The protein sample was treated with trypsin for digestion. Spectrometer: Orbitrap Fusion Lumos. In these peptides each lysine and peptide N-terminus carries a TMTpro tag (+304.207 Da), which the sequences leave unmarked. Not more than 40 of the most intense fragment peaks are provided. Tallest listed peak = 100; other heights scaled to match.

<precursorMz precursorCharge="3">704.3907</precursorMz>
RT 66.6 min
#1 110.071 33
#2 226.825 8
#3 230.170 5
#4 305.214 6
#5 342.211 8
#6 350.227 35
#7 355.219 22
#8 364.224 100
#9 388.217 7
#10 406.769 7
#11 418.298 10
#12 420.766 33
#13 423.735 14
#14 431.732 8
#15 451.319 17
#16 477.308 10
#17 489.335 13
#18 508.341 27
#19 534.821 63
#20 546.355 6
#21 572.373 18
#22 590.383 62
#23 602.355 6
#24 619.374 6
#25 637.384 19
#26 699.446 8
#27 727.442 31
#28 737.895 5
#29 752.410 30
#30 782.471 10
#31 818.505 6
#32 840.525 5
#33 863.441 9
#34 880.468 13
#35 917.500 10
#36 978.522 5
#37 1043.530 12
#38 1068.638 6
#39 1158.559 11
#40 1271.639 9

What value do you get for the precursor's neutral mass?
By the relation M = (m/z − 1.00728) × 3, M is 2110.150 Da.

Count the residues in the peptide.
Peptide length = 13 residues.

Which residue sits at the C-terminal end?
That is lysine (K).

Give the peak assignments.
y1+ 451.319, y2+ 508.341, y3+ 637.384, y4+ 752.410, y5+ 880.468, y6+ 1043.530, y7+ 1158.559, y8+ 1271.639, b1+ 418.298, b2+ 489.335, b3+ 590.383, b4+ 727.442, b4++ 364.224, b5+ 840.525, b5++ 420.766, b6++ 477.308, b7+ 1068.638, b7++ 534.821, b10++ 737.895, y3-H2O+ 619.374, y5-NH3+ 863.441, y5-H2O++ 431.732, b3-H2O+ 572.373, b4-H2O++ 355.219, a4+ 699.446, Imm-H 110.071, tag ion 305.214

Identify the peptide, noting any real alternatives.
{"IATHILDYQDEGK": "near certain"}

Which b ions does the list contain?
b1, b2, b3, b4, b5, b6, b7 and b10.

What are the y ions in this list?
y1, y2, y3, y4, y5, y6, y7 and y8.

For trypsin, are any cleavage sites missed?
The peptide contains none.

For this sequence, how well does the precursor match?
With a calculated m/z of 704.3925, the error comes to -2.5 ppm.